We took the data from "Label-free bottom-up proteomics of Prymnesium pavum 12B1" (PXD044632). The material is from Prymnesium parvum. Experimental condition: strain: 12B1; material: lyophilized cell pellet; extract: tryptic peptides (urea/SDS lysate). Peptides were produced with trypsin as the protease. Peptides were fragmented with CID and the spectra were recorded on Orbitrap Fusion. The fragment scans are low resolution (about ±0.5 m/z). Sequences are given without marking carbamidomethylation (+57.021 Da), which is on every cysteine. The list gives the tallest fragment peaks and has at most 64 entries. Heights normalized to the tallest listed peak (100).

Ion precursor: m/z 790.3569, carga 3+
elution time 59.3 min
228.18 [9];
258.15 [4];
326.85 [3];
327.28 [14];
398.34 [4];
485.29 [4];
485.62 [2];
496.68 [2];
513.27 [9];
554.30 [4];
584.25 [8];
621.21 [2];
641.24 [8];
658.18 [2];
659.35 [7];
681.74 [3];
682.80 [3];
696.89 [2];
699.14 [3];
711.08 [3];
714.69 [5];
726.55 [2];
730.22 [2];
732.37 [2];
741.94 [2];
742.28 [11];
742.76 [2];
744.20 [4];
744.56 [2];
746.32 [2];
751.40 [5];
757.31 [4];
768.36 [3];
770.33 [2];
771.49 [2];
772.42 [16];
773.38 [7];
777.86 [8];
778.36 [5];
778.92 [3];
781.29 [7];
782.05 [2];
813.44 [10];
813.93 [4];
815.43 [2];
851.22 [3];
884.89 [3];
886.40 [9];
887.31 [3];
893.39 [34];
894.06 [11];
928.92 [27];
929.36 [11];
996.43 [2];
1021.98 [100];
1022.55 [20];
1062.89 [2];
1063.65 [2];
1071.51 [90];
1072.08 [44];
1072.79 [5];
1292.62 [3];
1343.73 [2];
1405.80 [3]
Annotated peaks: y19²⁺ at 1021.98, y20²⁺ at 1071.51, y17²⁺ at 893.39, y18²⁺ at 928.92, b3 at 327.28, y14²⁺ at 742.28, y16²⁺ at 813.44, b8 at 886.40, b2 at 228.18, b4 at 513.27, b5 at 584.25, y15²⁺ at 777.86, y6 at 659.35, a4 at 485.29, y10²⁺ at 554.30, b8+i at 887.31, b7 at 815.43
Candidate: VQVWACAASDSSDPVHGNANQR (99%)
PTMs: only the fixed ones
Theoretical neutral mass: 2368.0615 Da
Precursor mass error: -5.3 ppm
Intensity explained: 60%
Precursor neutral mass: 2368.049 Da